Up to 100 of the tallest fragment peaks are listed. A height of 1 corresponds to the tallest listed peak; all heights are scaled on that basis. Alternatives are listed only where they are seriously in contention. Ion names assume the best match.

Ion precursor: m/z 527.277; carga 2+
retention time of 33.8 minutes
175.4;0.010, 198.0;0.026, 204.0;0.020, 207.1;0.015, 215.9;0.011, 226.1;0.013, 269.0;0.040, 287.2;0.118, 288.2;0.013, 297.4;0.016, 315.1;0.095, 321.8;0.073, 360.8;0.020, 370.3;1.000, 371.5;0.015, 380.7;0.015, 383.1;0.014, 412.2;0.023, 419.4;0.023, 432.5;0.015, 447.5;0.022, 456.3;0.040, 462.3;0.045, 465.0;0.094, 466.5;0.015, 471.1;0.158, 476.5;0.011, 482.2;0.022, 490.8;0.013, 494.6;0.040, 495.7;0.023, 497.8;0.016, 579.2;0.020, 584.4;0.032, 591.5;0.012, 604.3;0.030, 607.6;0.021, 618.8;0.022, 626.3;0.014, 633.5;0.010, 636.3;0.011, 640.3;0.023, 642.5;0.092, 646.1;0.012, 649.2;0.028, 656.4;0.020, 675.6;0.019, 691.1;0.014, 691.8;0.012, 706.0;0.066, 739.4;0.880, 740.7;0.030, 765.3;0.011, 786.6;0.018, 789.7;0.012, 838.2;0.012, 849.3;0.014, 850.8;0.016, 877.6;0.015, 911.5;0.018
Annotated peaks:
642.5,y_6
321.8,y_6^2
739.4,y_7 +P
370.3,y_7^2
315.1,b_4
412.2,b_5 +P
471.1,y_4-17
198.0,b_3-18
287.2,a_4
Peptide candidates:
  ASGVPPGGQQR | 90%
Modified residues: none
Formula: C43H72N16O15
Share of listed intensity explained: 69%
Cleavages seen: 2 of 10
Species: Bos taurus
Neutral mass: 1052.539 Da

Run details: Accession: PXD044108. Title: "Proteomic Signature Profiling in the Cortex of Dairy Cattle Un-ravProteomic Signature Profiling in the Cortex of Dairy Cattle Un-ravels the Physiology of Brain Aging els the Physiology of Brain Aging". Sample origin: Bos taurus. Recorded for this sample: material: brain cortex; health: healthy; treatment: aged (16-24 years). Protease for the digest: trypsin. Mass spectrometer LTQ Orbitrap, fragmentation CID. Fragment masses are of low resolution, good to about 0.5 m/z.